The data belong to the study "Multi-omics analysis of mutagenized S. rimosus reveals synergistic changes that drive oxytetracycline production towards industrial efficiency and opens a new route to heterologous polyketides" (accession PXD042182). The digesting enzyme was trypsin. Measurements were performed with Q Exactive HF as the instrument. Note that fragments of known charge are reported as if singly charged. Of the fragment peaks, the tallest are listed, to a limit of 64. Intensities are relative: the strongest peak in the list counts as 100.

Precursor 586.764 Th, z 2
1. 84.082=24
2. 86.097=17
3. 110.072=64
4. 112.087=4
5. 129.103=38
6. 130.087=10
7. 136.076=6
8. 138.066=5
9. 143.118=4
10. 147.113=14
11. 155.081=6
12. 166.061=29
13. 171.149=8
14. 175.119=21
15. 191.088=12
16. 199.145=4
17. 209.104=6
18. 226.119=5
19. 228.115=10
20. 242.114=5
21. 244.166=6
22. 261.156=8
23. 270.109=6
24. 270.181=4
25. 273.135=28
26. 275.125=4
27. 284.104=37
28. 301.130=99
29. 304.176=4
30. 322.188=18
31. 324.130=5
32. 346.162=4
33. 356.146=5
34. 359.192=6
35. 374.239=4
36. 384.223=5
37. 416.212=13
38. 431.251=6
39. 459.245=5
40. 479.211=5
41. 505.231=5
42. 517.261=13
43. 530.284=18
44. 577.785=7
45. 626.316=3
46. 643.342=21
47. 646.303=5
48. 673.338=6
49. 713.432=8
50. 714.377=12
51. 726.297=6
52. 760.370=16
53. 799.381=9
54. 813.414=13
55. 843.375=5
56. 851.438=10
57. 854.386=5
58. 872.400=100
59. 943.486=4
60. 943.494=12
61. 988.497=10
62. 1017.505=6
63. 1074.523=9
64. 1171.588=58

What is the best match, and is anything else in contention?
YHPEETGPDK
Chance of being right: 0.99

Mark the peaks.
| m/z | ion |
|---|---|
| 872.400 | y8 |
| 301.130 | b2 |
| 110.072 | imm(H) |
| 129.103 | y1-H2O |
| 273.135 | a2 |
| 84.082 | imm(K-NH3) |
| 147.113 | y1 |
| 416.212 | y4 |
| 517.261 | y5 |
| 130.087 | y1-NH3 |
| 359.192 | y3 |
| 270.109 | int GPD |
| 136.076 | imm(Y) |
| 646.303 | y6 |
| 854.386 | y8-H2O |
| 505.231 | y9^2 |
| 356.146 | int PEE |